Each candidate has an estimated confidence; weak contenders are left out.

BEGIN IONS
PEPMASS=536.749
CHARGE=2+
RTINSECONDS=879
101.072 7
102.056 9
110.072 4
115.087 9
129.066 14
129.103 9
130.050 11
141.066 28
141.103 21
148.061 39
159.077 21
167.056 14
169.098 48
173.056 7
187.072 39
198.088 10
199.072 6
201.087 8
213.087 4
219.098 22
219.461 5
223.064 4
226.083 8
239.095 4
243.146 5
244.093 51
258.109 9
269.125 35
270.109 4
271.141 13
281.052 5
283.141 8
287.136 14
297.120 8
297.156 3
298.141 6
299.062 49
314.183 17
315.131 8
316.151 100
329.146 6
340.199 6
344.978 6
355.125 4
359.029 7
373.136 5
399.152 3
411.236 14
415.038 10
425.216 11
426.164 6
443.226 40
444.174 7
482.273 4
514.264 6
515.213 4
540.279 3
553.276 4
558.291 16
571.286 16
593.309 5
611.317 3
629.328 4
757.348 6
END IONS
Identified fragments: 101.072 [int(GA-CO)] | 102.056 [immonium E] | 129.066 [int(GA)] | 130.050 [y(1)-H2O] | 141.103 [int(PA-CO)] | 148.061 [y(1)] | 159.077 [a(2)] | 169.098 [int(PA)] | 173.056 [int(DG)] | 187.072 [b(2)] | 201.087 [y(2)-H2O] | 219.098 [y(2)] | 226.083 [b(3)-H2O] | 244.093 [b(3)] | 258.109 [int(GAE)] | 287.136 [a(4)] | 297.120 [b(4)-H2O] | 298.141 [y(3)-H2O] | 314.183 [int(AK[GG])] | 315.131 [b(4)] | 316.151 [y(3)] | 329.146 [int(GAEA)] | 340.199 [int(K[GG]P)] | 373.136 [int(DGAE)] | 411.236 [int(AK[GG]P)] | 425.216 [int(EAK[GG]-H2O)] | 426.164 [b(5)-H2O] | 443.226 [int(EAK[GG])] | 444.174 [b(5)] | 482.273 [int(AK[GG]PA)] | 514.264 [int(AEAK[GG])] | 515.213 [b(6)] | 540.279 [y(4)-H2O] | 558.291 [y(4)] | 611.317 [y(5)-H2O] | 629.328 [y(5)] | 757.348 [b(7)]
Best hit: ADGAEAK[GG]PAE
P(correct): 0.99
Molecular formula: C43H69N13O19; Calculated monoisotopic mass: 1071.4833 Da; Matched intensity: 69%; Bonds covered: 8 of 9; From protein: Myosin-9 (MYH9, P35579); Position in protein: 1951-1960; Organism: Homo sapiens; Precursor neutral mass: 1071.483 Da

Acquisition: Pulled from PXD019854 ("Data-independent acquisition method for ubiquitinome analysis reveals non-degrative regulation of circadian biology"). Derived from Homo sapiens. Experimental condition: strain: U2OS; material: cells; treatment: MG132 (proteasome inhibitor); dose: 10 µM; time: 4 h; medium: DMEM with 10% fetal bovine serum; extract: diGly (K-ε-GG) antibody enrichment; fraction: pool P2. The proteins underwent trypsin digestion. The fragmentation method was HCD, and the measurements were made on Q Exactive.